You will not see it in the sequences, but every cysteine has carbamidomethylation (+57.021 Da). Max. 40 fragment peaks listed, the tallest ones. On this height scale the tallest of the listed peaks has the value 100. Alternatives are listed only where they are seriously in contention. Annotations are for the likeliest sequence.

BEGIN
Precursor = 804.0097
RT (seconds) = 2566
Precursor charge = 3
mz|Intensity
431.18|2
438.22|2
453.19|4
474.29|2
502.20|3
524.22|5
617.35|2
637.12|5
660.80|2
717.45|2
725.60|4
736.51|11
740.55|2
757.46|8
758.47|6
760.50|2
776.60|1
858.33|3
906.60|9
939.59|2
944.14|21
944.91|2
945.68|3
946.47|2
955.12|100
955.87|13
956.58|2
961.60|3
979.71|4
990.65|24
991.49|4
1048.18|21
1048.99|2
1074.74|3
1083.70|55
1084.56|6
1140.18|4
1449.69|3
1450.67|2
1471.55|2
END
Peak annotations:
y5 617.35
y9 945.68
y13 1449.69
y13 2+ 725.60
y16 2+ 906.60
y17 2+ 955.12
y18 2+ 990.65
y19 2+ 1048.18
y20 2+ 1083.70
y21 2+ 1140.18
b5 502.20
b9 961.60
y20-H2O 2+ 1074.74
y13 iso1 1450.67
Likeliest peptide: MLADAPPQDPSCCSGALYYGSK, carrying a sodium ion in place of a proton (+21.982 Da) at an undetermined site (40%)
Measured neutral mass: 2409.007 Da

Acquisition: The sample comes from Homo sapiens. The protein sample was treated with trypsin for digestion. Data were collected with CID fragmentation on LTQ Orbitrap Velos. Fragment m/z values are accurate only to about 0.5.